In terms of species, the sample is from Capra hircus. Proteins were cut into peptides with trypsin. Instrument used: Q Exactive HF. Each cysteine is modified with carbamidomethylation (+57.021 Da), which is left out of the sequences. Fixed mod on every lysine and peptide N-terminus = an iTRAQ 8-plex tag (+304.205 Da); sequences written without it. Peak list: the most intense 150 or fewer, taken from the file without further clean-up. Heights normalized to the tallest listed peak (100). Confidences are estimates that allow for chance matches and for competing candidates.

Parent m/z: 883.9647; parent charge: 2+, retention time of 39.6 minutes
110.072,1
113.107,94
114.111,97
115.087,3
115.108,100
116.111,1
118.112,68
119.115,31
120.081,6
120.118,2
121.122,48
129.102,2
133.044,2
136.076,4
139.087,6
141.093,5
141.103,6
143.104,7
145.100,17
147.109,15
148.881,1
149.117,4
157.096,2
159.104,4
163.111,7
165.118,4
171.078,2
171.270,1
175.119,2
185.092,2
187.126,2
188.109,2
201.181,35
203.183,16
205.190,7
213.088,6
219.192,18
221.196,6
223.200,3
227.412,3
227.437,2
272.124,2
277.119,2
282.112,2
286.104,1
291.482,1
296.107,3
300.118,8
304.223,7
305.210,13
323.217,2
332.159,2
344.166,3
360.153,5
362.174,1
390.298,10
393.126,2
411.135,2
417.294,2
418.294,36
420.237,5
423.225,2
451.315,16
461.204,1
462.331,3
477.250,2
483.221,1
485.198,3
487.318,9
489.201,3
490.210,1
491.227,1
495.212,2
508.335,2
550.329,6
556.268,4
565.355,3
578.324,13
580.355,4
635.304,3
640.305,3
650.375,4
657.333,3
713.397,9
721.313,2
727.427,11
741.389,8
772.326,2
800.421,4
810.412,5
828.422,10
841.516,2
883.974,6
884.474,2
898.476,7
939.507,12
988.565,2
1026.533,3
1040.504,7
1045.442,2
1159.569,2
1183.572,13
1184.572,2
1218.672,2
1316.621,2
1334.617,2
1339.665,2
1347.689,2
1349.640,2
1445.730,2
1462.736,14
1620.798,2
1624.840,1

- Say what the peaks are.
  451.32 is y1+, 580.36 is y2+, 727.43 is y3+, 939.51 is y5+, 1026.53 is y6+, 1349.64 is y8+, 418.29 is b1+, 578.32 is b2+, 741.39 is b3+, 828.42 is b4+, 1040.50 is b6+, 1316.62 is b8+, 810.41 is b4-H2O+, 390.30 is a1+, 550.33 is a2+, 713.40 is a3+, 800.42 is a4+, 300.12 is int SPD, 360.15 is int PDF, 411.14 is int CYS, 133.04 is C(cam) immonium, 136.08 is Y immonium, 305.21 is cleaved tag, 113.11 is tag reporter, 114.11 is tag reporter, 115.11 is tag reporter, 116.11 is tag reporter, 118.11 is tag reporter, 119.12 is tag reporter, 120.12 is tag reporter, 121.12 is tag reporter

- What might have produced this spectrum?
  ICYSPDFEK 0.99